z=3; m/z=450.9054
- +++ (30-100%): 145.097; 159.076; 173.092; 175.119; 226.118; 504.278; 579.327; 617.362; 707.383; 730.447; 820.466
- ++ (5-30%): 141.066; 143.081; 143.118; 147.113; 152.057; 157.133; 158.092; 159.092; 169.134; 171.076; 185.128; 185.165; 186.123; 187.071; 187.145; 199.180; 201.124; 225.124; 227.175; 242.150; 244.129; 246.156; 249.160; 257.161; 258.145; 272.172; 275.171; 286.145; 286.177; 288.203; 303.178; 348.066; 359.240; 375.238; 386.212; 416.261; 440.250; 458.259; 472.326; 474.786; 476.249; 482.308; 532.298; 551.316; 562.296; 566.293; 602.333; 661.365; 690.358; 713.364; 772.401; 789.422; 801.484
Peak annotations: {"175.119": "y_1 +R", "303.178": "y_2 +Q", "416.261": "y_3 +L", "579.327": "y_4 +Y", "707.383": "y_5 +Q", "820.466": "y_6 +L", "474.786": "y_7^2 +K", "532.298": "y_8^2 +D", "187.071": "b_2 +DA", "158.092": "y_1-NH3", "562.296": "y_4-NH3", "690.358": "y_5-NH3", "159.076": "a_2", "458.259": "int TDKL"}
Candidate peptides:
1. DATDKLQYLQR: 0.99
Monoisotopic mass: 1349.6939 Da | Share of listed intensity explained: 35% | Protein match: Ferredoxin (fdxA, Q1LKJ8) | Location: 97-107 | Organism: Cupriavidus metallidurans | Precursor neutral mass: 1349.694 Da | Residues whose order the peaks leave open: D1-A2
Further peaks fit a co-eluting peptide: TAILETVR, charge 2, m/z 451.77; its peaks: b_2 173.092, b_3 286.177, y_4 504.278, y_5 617.362, y_6 730.447, y_7 801.484

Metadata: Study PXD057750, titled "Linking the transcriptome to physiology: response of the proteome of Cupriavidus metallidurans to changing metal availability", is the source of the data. Source organism: Cupriavidus metallidurans CH34. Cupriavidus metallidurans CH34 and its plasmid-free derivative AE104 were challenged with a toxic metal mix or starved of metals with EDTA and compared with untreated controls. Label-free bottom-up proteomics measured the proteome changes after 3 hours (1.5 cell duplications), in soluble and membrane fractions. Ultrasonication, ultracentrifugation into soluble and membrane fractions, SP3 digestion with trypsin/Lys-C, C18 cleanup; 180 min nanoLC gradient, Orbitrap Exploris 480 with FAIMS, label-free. Recorded for this sample: medium: Tris-buffered mineral salt medium with sodium gluconate. The protease used was trypsin. Recorded with HCD fragmentation (instrument: Orbitrap Exploris 480).